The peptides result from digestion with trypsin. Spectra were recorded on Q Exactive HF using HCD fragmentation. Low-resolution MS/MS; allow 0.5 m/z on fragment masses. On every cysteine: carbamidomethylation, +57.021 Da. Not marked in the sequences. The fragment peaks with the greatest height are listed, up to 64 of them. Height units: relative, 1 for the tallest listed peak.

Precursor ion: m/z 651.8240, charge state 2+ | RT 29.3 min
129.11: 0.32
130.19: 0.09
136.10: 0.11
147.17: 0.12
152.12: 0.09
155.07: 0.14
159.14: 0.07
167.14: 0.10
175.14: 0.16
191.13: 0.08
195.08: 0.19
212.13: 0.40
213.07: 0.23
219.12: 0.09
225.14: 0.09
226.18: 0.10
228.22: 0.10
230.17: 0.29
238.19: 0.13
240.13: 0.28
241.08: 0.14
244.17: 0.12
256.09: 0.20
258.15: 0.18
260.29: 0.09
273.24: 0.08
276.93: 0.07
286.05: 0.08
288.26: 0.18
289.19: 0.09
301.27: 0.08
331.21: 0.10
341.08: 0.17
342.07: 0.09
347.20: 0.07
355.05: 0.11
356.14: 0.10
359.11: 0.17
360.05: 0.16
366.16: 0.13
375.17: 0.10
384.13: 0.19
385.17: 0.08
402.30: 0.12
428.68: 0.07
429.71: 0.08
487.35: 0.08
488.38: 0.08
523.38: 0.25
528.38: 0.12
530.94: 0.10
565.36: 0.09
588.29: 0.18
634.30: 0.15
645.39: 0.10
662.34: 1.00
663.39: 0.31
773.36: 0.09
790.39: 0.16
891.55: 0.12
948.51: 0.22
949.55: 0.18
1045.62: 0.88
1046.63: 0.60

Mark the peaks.
662.34 y5, 1045.62 y9, 1046.63 y9 isotope, 663.39 y5 isotope, 230.17 a2, 240.13 b2-H2O, 523.38 y9^2, 948.51 y8, 288.26 y2, 258.15 b2, 175.14 y1, 790.39 y6, 891.55 y7, 402.30 y3, 136.10 Y immonium, 355.05 b3, 645.39 y5-NH3, 565.36 y4, 773.36 y6-NH3

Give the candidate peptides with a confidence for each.
QEPGTQPYNIR, confident

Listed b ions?
b2 and b3.